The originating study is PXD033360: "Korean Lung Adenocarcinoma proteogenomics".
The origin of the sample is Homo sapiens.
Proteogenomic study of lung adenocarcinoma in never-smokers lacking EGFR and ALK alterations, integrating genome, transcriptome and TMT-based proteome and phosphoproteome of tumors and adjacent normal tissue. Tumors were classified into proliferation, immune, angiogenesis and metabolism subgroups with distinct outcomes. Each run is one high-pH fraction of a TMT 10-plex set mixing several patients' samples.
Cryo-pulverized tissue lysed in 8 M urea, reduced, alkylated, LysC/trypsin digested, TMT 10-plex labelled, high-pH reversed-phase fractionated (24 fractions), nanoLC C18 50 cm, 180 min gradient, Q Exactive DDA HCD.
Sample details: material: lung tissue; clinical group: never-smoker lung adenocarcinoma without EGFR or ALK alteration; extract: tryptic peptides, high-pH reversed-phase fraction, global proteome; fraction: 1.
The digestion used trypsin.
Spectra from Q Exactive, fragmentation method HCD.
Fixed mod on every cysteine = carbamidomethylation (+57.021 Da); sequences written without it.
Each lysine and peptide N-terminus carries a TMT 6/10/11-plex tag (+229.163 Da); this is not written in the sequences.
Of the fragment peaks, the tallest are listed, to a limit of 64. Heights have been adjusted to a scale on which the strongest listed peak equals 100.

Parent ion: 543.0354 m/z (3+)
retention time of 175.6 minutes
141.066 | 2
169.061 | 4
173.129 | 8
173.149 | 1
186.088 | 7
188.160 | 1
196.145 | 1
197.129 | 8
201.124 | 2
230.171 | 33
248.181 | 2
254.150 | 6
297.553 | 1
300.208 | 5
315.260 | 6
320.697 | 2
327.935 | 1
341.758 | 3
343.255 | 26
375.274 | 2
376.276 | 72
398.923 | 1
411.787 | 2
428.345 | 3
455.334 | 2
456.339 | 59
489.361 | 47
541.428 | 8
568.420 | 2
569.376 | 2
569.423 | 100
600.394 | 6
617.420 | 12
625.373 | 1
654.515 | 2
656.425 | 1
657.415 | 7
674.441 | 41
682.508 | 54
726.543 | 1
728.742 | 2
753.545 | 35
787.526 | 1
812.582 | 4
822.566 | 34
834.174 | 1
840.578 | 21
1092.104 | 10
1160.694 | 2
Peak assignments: y1+ 376.276, y2+ 489.361, y3+ 617.420, y4+ 674.441, y5+ 787.526, b1+ 343.255, b2+ 456.339, b3+ 569.423, b4+ 682.508, b5+ 753.545, b6+ 840.578, y3-NH3+ 600.394, y4-NH3+ 657.415, b6-H2O+ 822.566, a1+ 315.260, a2+ 428.345, a3+ 541.428, a4+ 654.515, a6+ 812.582, internal-SI-CO 173.129, internal-GQ 186.088, internal-SI 201.124, whole tag 230.171
Peptide: LLIIASIGQLK (very strong, 99%)
Modified residues: only the fixed ones
Chemical formula: C71[13C]8H141N15[15N]2O18
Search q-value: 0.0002
Source protein: Tubulin-specific chaperone E (TBCE, Q15813)
Neutral mass: 1626.084 Da